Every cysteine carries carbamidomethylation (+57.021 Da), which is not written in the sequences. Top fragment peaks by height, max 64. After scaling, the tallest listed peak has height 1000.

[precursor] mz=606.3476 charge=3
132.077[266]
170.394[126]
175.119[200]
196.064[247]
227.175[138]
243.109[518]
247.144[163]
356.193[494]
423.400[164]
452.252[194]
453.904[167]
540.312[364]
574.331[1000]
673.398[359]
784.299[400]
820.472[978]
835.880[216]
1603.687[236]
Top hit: NQLLAIASSVFVASQLR, highly likely, 90%
Mods: none
Molecular formula: C81H137N23O24
Monoisotopic mass: 1816.0207 Da
Bond coverage: 7 of 16
Protein's organism: Mus musculus
Neutral mass: 1816.021 Da
Order not fixed by the main ion series: N1-Q2, L4-A5, I6-V10, A13-L16
Peak annotations: 175.119 [y1] | 227.175 [internal-LL] | 243.109 [b2] | 247.144 [internal-VF] | 356.193 [b3] | 452.252 [b4-NH3] | 540.312 [b5] | 574.331 [y5] | 673.398 [y6] | 820.472 [y7]

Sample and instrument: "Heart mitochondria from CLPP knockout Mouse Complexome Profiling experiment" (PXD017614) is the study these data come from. Organism(s): Mus musculus. Sample details: material: heart mitochondria; extract: digitonin, BN-PAGE gel slices. Enzymatic digestion was performed using trypsin. Spectra from Q Exactive. Fragments with a clear isotope pattern were recalculated as singly charged ions.